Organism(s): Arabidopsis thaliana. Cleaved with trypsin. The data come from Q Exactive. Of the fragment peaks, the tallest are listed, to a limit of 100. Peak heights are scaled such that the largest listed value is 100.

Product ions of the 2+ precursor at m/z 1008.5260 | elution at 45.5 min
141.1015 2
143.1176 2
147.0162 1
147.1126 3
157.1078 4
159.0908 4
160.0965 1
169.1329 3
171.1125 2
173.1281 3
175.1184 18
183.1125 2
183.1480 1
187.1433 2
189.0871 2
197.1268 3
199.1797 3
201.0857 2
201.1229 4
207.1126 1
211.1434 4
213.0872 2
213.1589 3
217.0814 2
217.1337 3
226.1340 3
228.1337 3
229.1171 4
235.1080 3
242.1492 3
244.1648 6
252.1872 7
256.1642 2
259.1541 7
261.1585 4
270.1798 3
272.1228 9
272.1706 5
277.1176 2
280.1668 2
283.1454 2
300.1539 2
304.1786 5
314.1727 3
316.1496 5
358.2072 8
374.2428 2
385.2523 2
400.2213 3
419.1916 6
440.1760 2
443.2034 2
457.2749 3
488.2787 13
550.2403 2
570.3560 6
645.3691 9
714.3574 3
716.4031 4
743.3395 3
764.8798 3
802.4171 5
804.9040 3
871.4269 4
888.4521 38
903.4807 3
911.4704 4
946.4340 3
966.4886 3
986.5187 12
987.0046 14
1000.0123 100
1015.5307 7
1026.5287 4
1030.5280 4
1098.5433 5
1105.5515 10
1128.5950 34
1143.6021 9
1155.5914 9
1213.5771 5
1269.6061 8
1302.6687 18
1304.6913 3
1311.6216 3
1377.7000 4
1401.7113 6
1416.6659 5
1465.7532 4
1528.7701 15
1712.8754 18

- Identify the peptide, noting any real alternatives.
  RFPTLASDIAAAANEALER
Confidence in the match: 99%

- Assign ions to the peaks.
  y1-18 at 157.11 | y1 at 175.12 | int(EA) at 201.09 | int(DI-28) at 201.12 | int(DI) at 229.12 | int(IAA) at 256.16 | int(DIA) at 300.15 | b2 at 304.18 | int(SDI) at 316.15 | y3-17 at 400.22 | y4 at 488.28 | b15^2 at 764.88 | y7 at 802.42 | b8-17 at 871.43 | b8 at 888.45 | parent-17^2 at 1000.01 | y10 at 1015.53 | y11 at 1128.60 | b11 at 1143.60 | y14 at 1401.71 | b15 at 1528.77 | b17 at 1712.88

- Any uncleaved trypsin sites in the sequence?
  Missed after R1; count 1.

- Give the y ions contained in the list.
  y1, y4, y7, y10, y11 and y14.